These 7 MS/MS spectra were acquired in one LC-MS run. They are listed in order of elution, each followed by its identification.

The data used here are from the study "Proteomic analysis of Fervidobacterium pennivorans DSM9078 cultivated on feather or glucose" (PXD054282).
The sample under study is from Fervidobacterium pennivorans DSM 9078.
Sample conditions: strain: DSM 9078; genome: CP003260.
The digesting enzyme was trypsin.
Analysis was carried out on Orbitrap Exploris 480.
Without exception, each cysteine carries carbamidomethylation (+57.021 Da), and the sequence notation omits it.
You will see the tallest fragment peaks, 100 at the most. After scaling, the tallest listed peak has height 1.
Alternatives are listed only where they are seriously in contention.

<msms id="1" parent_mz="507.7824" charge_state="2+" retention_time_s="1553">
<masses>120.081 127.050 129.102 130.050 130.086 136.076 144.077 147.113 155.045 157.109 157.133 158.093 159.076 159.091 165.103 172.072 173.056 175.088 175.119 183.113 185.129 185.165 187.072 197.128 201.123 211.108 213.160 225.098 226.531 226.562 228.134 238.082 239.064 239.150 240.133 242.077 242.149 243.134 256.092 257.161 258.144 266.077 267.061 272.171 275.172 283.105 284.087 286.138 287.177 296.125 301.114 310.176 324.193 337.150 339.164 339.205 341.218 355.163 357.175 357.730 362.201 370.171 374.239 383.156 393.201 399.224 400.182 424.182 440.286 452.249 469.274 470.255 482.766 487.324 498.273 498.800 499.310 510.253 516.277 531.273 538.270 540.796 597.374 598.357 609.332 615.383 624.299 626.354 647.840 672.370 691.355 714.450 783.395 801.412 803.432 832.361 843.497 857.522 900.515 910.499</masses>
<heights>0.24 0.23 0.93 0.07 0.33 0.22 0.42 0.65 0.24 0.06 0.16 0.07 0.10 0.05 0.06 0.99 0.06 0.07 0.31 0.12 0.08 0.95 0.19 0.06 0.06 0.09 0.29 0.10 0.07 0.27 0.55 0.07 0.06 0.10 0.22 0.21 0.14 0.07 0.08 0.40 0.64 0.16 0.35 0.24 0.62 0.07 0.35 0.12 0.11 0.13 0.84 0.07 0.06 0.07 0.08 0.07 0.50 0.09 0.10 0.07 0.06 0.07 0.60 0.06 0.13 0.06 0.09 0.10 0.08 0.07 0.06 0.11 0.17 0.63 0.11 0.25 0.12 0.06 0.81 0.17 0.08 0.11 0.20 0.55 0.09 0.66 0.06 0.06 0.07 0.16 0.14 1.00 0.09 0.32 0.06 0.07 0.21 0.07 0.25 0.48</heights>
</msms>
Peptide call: NGEVQLVQK
Certainty: 99%
Molecular formula: C43H75N13O15; Calculated mass: 1013.5506 Da; Intensity explained: 55%; Cleavages seen: 8 of 8; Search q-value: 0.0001; Organism: Fervidobacterium pennivorans
Fragment ions: 714.450 (y6), 172.072 (b2), 129.102 (y1-H2O), 301.114 (b3), 615.383 (y5), 147.113 (y1), 258.144 (y2-NH3), 487.324 (y4), 275.172 (y2), 374.239 (y3), 598.357 (y5-NH3), 228.134 (internal VQ), 341.218 (internal VQL), 144.077 (a2), 257.161 (y2-H2O), 284.087 (b3-NH3), 130.086 (y1-NH3), 900.515 (y8), 155.045 (b2-NH3), 843.497 (y7), 187.072 (internal GE), 242.149 (internal QL), 286.138 (internal GEV), 159.076 (internal GE-CO), 357.175 (internal EVQ), 400.182 (b4), 339.164 (internal EVQ-H2O), 440.286 (internal VQLV), 357.730 (y6++), 283.105 (b3-H2O), 624.299 (b6-NH3), 383.156 (b4-NH3), 469.274 (internal QLVQ)
Probable co-eluting peptide: VIEGVPGSQK, charge 2, m/z 507.28; its peaks: 213.160 (b2), 362.201 (y3), 399.224 (b4), 516.277 (y5), 672.370 (y7), 801.412 (y8)

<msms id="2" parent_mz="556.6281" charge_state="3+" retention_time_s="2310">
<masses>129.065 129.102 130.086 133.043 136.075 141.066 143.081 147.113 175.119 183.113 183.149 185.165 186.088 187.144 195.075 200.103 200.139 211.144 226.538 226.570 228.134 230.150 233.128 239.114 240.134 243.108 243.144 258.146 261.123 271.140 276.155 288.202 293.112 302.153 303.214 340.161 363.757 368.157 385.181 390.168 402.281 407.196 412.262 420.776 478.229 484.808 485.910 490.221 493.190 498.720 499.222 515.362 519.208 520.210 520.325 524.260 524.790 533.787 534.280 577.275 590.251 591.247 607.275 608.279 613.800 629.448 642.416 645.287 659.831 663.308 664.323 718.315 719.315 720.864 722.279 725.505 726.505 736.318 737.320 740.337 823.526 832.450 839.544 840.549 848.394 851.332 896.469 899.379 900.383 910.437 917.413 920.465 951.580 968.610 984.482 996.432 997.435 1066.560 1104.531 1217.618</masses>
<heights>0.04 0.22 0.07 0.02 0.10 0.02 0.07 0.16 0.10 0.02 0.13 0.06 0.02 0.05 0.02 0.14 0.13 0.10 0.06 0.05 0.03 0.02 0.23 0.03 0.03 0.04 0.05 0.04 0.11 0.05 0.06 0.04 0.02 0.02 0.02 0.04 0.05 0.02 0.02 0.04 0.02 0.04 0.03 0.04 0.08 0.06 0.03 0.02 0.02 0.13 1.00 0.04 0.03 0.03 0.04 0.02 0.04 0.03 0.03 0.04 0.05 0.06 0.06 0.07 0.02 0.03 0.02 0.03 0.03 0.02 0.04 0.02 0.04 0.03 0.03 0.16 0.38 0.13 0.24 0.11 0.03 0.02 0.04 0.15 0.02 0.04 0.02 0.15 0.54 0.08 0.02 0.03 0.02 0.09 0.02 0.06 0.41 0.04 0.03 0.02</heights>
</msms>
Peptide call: VLHTIGHGIYCEIR
Certainty: 90%
Molecular formula: C74H118N22O20S; Calculated mass: 1666.8613 Da; Intensity explained: 9%; Cleavages seen: 10 of 13; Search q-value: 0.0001; Organism: Fervidobacterium pennivorans
Fragment ions: 740.337 (y5), 136.075 (Imm-Y), 175.119 (y1), 910.437 (y7), 185.165 (a2), 577.275 (y4), 288.202 (y2), 485.910 (y12+++), 1104.531 (y9), 659.831 (y11++), 133.043 (Imm-C(cam)), 524.260 (y8++), 1217.618 (y10)
Probable co-eluting peptide: IPYEEAMEK, charge 2, m/z 555.26; its peaks: 147.113 (y1), 211.144 (b2), 276.155 (y2), 407.196 (y3), 478.229 (y4), 607.275 (y5), 736.318 (y6), 899.379 (y7), 996.432 (y8)

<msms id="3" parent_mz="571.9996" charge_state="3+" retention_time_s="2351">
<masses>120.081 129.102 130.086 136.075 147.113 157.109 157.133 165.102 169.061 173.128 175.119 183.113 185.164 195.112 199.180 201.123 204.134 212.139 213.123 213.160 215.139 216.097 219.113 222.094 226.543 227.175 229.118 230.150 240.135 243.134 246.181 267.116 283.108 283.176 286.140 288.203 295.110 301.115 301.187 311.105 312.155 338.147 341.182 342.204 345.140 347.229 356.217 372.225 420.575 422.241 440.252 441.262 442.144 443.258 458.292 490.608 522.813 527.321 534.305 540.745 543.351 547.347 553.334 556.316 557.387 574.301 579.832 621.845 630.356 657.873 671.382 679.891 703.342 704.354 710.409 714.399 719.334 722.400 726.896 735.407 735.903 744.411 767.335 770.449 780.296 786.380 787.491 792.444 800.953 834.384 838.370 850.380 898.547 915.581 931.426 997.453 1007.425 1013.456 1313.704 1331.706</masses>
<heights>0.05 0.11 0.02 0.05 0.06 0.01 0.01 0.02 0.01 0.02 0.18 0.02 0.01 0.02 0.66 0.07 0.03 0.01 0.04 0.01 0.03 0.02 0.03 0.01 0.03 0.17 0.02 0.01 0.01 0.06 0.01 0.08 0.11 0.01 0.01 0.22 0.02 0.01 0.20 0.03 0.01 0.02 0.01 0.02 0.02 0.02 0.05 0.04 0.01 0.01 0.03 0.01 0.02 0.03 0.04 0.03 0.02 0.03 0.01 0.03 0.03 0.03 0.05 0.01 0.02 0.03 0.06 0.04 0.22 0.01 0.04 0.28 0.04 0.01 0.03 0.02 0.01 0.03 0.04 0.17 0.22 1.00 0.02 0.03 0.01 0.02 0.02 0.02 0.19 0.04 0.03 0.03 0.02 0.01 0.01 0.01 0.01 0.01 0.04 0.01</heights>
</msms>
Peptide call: LIEVTNEKTEILRR
Certainty: 99%
Molecular formula: C74H132N22O24; Calculated mass: 1712.9785 Da; Intensity explained: 63%; Cleavages seen: 9 of 13; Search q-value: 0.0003; Organism: Fervidobacterium pennivorans
Fragment ions: 744.411 (y12++), 199.180 (a2), 679.891 (y11++), 630.356 (y10++), 735.903 (y12-NH3++), 800.953 (y13++), 175.119 (y1), 227.175 (b2), 735.407 (y12-H2O++), 201.123 (internal VT), 243.134 (internal IE), 579.832 (y9++), 356.217 (b3), 458.292 (y7++), 671.382 (y11-NH3++), 621.845 (y10-NH3++), 215.139 (internal IE-CO), 229.118 (internal EV), 345.140 (internal TNE), 342.204 (internal IEV), 216.097 (internal TN), 792.444 (y13-NH3++), 183.113 (internal VT-H2O), 522.813 (y8++), 557.387 (y4), 898.547 (y7-NH3), 173.128 (internal VT-CO), 212.139 (internal KT-H2O), 915.581 (y7), 157.109 (y1-H2O), 230.150 (internal KT), 534.305 (y13+++)
Probable co-eluting peptide: M(ox)YMEMAAPGK, charge 2, m/z 572.74; its peaks: 147.113 (y1), 204.134 (y2), 301.187 (y3), 311.105 (b2), 372.225 (y4), 442.144 (b3), 443.258 (y5), 574.301 (y6), 703.342 (y7), 834.384 (y8), 997.453 (y9)

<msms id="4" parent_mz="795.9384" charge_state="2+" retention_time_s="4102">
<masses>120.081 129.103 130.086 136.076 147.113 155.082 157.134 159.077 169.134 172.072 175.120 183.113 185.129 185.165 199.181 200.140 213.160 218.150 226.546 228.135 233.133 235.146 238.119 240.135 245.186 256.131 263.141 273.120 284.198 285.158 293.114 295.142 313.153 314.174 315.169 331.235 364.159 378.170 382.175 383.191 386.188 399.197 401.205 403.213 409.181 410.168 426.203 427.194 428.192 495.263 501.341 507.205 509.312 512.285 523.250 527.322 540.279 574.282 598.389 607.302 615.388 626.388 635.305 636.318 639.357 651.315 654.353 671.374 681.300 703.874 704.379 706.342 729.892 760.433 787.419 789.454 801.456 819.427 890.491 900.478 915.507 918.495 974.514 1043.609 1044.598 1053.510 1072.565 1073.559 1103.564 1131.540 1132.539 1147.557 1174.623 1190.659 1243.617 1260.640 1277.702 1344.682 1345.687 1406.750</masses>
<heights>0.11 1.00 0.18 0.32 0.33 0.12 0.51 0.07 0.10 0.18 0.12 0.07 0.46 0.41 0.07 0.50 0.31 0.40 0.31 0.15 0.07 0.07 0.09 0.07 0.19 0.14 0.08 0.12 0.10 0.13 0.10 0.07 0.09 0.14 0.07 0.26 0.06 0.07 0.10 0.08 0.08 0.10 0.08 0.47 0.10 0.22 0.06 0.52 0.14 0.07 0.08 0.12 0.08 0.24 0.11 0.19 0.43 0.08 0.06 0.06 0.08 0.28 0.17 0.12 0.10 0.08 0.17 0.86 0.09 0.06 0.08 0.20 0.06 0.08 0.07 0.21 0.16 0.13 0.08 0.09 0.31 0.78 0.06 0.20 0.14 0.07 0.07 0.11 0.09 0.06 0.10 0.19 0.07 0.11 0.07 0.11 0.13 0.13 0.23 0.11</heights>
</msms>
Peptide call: ALESFKNWNGILAK
Certainty: 99%
Molecular formula: C74H115N19O20; Calculated mass: 1589.8566 Da; Intensity explained: 35%; Cleavages seen: 12 of 13; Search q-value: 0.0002; Organism: Fervidobacterium pennivorans
Fragment ions: 129.103 (y1-H2O), 157.134 (a2), 200.140 (y2-H2O), 185.129 (b2), 218.150 (y2), 147.113 (y1), 915.507 (y8), 331.235 (y3), 1043.609 (y9), 1147.557 (b10), 130.086 (y1-NH3), 801.456 (y7), 314.174 (b3), 1277.702 (y11), 285.158 (internal NGI), 1406.750 (y12), 1260.640 (b11), 120.081 (Imm-F), 284.198 (internal GIL), 639.357 (y11++), 615.388 (y6), 383.191 (b4-H2O), 574.282 (b10++), 501.341 (y5), 704.379 (y12++ isotope), 401.205 (b4), 787.419 (precursor-NH3++), 1243.617 (b11-NH3), 703.874 (y12++)

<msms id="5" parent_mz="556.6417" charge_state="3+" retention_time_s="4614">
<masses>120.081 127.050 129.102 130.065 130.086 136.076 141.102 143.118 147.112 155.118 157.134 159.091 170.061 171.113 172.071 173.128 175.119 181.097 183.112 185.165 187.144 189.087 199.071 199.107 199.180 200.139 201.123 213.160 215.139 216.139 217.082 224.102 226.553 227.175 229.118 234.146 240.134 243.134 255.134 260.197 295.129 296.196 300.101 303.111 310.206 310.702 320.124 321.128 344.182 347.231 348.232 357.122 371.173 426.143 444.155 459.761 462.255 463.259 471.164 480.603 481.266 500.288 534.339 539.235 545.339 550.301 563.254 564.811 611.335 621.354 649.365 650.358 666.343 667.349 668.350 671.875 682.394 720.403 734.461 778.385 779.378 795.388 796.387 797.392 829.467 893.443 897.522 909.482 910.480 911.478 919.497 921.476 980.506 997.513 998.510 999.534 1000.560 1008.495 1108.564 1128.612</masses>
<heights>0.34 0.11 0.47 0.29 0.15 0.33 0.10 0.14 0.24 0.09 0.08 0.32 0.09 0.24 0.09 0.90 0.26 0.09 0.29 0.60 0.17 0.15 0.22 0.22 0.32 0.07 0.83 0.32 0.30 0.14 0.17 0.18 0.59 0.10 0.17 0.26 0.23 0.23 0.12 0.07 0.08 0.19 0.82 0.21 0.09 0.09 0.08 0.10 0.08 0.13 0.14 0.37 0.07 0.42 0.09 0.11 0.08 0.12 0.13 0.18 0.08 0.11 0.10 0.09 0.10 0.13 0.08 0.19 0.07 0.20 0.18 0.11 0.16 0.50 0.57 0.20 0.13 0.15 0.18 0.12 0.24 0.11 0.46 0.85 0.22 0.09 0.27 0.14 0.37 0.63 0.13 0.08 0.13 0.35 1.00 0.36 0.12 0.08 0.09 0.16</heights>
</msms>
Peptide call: LDPTIEGIFHELKR
Certainty: 90%
Molecular formula: C76H122N20O22; Calculated mass: 1666.9043 Da; Intensity explained: 14%; Cleavages seen: 9 of 13; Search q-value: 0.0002; Organism: Fervidobacterium pennivorans
Fragment ions: 201.123 (a2), 120.081 (Imm-F), 175.119 (y1), 829.467 (y6), 621.354 (y10++), 671.875 (y11++), 564.811 (y9++), 480.603 (y12+++), 229.118 (b2), 1128.612 (y9), 720.403 (y12++), 682.394 (y5), 500.288 (y8++), 545.339 (y4), 200.139 (y3-NH3++)

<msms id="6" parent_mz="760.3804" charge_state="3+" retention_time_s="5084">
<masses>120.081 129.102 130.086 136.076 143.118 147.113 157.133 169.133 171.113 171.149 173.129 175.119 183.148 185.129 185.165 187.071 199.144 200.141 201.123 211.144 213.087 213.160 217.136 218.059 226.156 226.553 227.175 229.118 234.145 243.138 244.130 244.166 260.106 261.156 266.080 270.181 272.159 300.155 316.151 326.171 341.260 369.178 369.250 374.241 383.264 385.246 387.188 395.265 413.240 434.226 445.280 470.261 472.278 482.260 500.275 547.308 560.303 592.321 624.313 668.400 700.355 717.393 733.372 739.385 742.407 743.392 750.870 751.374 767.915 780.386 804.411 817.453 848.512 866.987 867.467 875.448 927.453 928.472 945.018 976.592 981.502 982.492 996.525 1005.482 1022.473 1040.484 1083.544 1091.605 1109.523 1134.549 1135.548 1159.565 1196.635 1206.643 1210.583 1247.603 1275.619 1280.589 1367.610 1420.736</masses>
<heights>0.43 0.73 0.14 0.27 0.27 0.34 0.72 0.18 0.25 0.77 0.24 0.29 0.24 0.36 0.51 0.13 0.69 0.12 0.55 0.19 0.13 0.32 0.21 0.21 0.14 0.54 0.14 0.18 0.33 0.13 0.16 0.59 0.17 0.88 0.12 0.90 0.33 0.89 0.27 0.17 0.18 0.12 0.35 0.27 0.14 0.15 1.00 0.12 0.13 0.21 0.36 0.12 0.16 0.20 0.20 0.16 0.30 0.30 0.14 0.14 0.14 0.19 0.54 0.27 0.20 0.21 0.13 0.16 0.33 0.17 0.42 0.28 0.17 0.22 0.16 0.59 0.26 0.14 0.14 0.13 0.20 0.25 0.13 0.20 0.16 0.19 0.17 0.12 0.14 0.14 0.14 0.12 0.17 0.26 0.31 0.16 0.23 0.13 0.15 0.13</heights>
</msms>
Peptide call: VVAVIGEIMSGNSM(ox)AAGELAESK
Certainty: 99%
Molecular formula: C95H163N25O35S2; Calculated mass: 2278.1185 Da; Intensity explained: 30%; Cleavages seen: 14 of 22; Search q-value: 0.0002; Organism: Fervidobacterium pennivorans
Fragment ions: 270.181 (b3), 300.155 (internal IGE), 171.149 (a2), 129.102 (y1-H2O), 199.144 (b2), 875.448 (y9), 733.372 (y7), 804.411 (y8), 369.250 (b4), 147.113 (y1), 234.145 (y2), 434.226 (y4), 1005.482 (y20++), 547.308 (y5), 1367.610 (y14), 668.400 (b7), 383.264 (internal VAVI), 130.086 (y1-NH3), 1109.523 (y11), 413.240 (internal IGEI), 1280.589 (y13), 1159.565 (y12-CH4SO)

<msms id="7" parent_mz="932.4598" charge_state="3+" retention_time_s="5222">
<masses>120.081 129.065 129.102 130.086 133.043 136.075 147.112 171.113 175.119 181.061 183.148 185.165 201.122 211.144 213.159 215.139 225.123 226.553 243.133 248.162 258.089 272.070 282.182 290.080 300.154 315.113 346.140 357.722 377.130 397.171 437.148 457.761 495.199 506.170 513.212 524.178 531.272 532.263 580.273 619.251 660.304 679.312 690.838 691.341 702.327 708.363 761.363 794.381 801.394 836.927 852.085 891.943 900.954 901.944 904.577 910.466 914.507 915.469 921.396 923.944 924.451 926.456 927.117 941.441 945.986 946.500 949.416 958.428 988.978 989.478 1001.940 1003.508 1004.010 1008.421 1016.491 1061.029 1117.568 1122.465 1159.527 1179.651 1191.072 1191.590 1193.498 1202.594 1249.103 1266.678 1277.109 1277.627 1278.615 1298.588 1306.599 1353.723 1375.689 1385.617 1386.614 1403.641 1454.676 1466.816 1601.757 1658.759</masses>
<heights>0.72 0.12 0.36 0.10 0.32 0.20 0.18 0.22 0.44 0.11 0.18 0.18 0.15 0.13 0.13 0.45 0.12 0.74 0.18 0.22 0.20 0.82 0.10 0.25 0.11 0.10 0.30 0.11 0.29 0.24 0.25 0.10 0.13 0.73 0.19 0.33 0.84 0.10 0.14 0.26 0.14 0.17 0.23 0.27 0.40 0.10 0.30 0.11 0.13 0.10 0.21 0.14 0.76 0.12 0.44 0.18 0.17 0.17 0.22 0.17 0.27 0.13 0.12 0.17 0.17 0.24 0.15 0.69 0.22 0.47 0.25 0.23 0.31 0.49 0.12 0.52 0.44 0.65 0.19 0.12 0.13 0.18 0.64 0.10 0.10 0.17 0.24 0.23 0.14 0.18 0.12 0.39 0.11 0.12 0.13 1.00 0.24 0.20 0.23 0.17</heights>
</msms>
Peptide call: ELGDFIDDAFEKSWIDAETRPGKR
Certainty: 99%
Molecular formula: C124H187N33O41; Calculated mass: 2794.3562 Da; Intensity explained: 23%; Cleavages seen: 12 of 23; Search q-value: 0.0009; Organism: Fervidobacterium pennivorans
Fragment ions: 120.081 (Imm-F), 958.428 (b9-H2O), 1061.029 (y18++), 215.139 (a2), 1117.568 (y19++), 175.119 (y1), 1004.010 (y17++ isotope), 1277.109 (y22++), 397.171 (b4-H2O), 1003.508 (y17++), 243.133 (b2), 910.466 (y15++), 945.986 (y16++), 941.441 (b16++), 914.507 (y8), 926.456 (precursor-H2O+++), 225.123 (b2-H2O), 357.722 (y6++), 300.154 (b3), 708.363 (y12++), 836.927 (y14++), 457.761 (y8++)